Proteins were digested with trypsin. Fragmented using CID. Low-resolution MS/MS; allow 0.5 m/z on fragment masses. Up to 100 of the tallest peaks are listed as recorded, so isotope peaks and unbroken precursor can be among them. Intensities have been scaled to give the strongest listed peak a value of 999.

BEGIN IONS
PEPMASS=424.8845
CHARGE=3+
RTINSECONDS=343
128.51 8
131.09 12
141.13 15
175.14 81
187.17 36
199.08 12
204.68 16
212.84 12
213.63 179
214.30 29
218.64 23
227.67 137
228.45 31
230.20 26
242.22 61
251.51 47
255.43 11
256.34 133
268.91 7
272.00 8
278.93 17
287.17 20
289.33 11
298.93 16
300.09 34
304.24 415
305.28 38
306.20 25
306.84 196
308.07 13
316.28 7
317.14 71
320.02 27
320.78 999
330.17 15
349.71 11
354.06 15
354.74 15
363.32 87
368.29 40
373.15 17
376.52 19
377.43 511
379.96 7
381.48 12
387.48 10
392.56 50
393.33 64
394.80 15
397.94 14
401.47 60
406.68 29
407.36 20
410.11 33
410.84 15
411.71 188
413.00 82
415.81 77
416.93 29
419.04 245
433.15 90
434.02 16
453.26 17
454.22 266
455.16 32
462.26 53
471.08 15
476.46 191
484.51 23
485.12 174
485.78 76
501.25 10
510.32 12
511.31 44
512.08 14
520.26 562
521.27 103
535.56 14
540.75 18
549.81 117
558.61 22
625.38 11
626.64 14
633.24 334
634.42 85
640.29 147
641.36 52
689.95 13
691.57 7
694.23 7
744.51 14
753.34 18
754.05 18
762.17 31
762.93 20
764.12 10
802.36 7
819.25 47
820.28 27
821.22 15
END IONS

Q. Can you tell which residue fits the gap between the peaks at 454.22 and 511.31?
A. Taking the difference yields 57.09, in agreement with glycine (G), residue mass 57.02.

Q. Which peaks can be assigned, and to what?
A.
m/z 175.14: y_1
m/z 304.24: y_2
m/z 433.15: y_3
m/z 520.26: y_4
m/z 633.24: y_5
m/z 819.25: y_7
m/z 410.11: y_7 2+
m/z 454.22: b_2
m/z 227.67: b_2 2+
m/z 511.31: b_3
m/z 256.34: b_3 2+
m/z 640.29: b_4
m/z 320.78: b_4 2+
m/z 377.43: b_5 2+
m/z 485.12: b_7 2+
m/z 549.81: b_8 2+
m/z 411.71: b_6-H2O 2+
m/z 476.46: b_7-H2O 2+
m/z 419.04: precursor-H2O 3+
m/z 434.02: y_3 M+1
m/z 455.16: b_2 M+1
m/z 521.27: y_4 M+1
m/z 634.42: y_5 M+1
m/z 641.36: b_4 M+1
m/z 820.28: y_7 M+1

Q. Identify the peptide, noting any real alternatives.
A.
  [+229.1629]-SHGELSEER - confident, 99%

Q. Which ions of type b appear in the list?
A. b2, b3, b4, b5, b7 and b8.

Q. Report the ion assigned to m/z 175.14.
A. Assignment for m/z 175.14: y_1, i.e. the last residue (R), charge 1+.

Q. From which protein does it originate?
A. Calcium-binding and coiled-coil domain-containing protein 1 (Calcoco1, Q8CGU1, Mus musculus), residues 208 to 216.